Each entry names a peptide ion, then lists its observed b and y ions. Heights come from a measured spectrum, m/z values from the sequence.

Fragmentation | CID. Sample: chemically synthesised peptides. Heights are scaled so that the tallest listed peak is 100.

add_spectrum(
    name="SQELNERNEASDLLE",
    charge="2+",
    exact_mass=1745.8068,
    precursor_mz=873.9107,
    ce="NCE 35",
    ms2=[(261.145,2,"y2"),(345.140,1,"b3"),(374.229,3,"y3"),(429.209,4,"b7²⁺"),(458.225,2,"b4"),(489.255,2,"y4"),(572.267,2,"b5"),(576.288,4,"y5"),(586.271,2,"b10²⁺"),(629.787,1,"b11²⁺"),(647.325,3,"y6"),(687.300,23,"b12²⁺"),(701.310,2,"b6"),(743.842,74,"b13²⁺"),(766.365,3,"y13²⁺"),(776.367,2,"y7"),(800.384,100,"b14²⁺"),(830.395,1,"y14²⁺"),(857.411,9,"b7"),(971.454,3,"b8"),(1046.511,3,"y9"),(1100.497,8,"b9"),(1171.534,15,"b10"),(1175.554,2,"y10"),(1258.566,10,"b11"),(1289.597,3,"y11"),(1373.593,6,"b12"),(1402.681,2,"y12"),(1486.677,10,"b13"),(1531.724,1,"y13")]
)

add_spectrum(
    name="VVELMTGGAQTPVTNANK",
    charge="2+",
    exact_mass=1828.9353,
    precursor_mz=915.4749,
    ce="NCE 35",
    ms2=[(261.156,1,"y2"),(328.187,3,"b3"),(332.193,5,"y3"),(441.271,7,"b4"),(446.236,10,"y4"),(547.283,30,"y5"),(572.311,9,"b5"),(629.823,2,"y13²⁺"),(646.352,2,"y6"),(673.359,9,"b6"),(695.343,3,"y14²⁺"),(730.380,6,"b7"),(743.405,100,"y7"),(751.885,11,"y15²⁺"),(787.402,8,"b8"),(816.406,11,"y16²⁺"),(844.452,55,"y8"),(858.439,30,"b9"),(972.511,31,"y9"),(986.498,25,"b10"),(1043.548,18,"y10"),(1087.545,53,"b11"),(1100.569,26,"y11"),(1157.591,42,"y12"),(1258.639,34,"y13"),(1283.666,17,"b13"),(1384.714,7,"b14"),(1389.679,11,"y14"),(1498.757,4,"b15"),(1502.763,1,"y15"),(1569.794,5,"b16"),(1683.837,3,"b17")]
)

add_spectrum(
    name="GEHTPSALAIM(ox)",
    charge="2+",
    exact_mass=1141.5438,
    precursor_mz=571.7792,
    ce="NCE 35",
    ms2=[(166.053,22,"y1"),(261.619,23,"b5²⁺"),(279.137,46,"y2"),(324.130,1,"b3"),(350.174,28,"y3"),(425.178,16,"b4"),(432.714,22,"b9²⁺"),(463.258,10,"y4"),(489.256,27,"b10²⁺"),(522.231,41,"b5"),(534.296,2,"y5"),(543.268,10,"y10²⁺"),(609.263,3,"b6"),(621.328,41,"y6"),(680.300,8,"b7"),(718.380,75,"y7"),(793.384,44,"b8"),(819.428,2,"y8"),(864.421,71,"b9"),(977.505,100,"b10")]
)

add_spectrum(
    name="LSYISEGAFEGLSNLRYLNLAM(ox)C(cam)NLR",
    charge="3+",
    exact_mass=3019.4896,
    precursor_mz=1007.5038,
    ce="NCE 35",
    ms2=[(364.187,6,"b3"),(477.271,2,"b4"),(504.242,2,"y8²⁺"),(562.277,5,"y4"),(564.303,1,"b5"),(642.315,2,"y10²⁺"),(693.345,4,"b6"),(709.312,5,"y5"),(720.366,10,"y11²⁺"),(750.367,4,"b7"),(776.908,7,"y12²⁺"),(780.349,12,"y6"),(821.404,5,"b8"),(833.929,11,"y13²⁺"),(869.444,2,"b16²⁺"),(877.445,30,"y14²⁺"),(893.433,9,"y7"),(933.987,11,"y15²⁺"),(950.976,6,"b17²⁺"),(962.498,43,"y16²⁺"),(968.472,7,"b9"),(1027.020,24,"y17²⁺"),(1064.539,2,"b19²⁺"),(1097.515,6,"b10"),(1100.554,52,"y18²⁺"),(1120.560,9,"y9"),(1136.072,21,"y19²⁺"),(1154.536,2,"b11"),(1156.600,12,"b21²⁺"),(1164.583,68,"y20²⁺"),(1229.104,29,"y21²⁺"),(1230.117,17,"b22²⁺"),(1267.620,2,"b12"),(1272.620,100,"y22²⁺"),(1283.624,7,"y10"),(1310.133,5,"b23²⁺"),(1329.162,18,"y23²⁺"),(1354.652,2,"b13"),(1410.694,4,"y24²⁺"),(1423.696,4,"b25²⁺"),(1439.725,2,"y11"),(1454.210,2,"y25²⁺"),(1468.695,4,"b14"),(1581.780,1,"b15")]
)

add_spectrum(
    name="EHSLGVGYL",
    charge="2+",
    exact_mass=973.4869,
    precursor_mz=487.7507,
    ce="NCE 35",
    ms2=[(267.109,2,"b2"),(295.165,20,"y2"),(340.672,3,"b7²⁺"),(352.187,43,"y3"),(354.141,2,"b3"),(422.203,100,"b8²⁺"),(451.255,5,"y4"),(467.225,7,"b4"),(508.277,7,"y5"),(524.246,5,"b5"),(621.361,2,"y6"),(623.315,82,"b6"),(680.336,30,"b7"),(708.393,2,"y7"),(843.400,95,"b8")]
)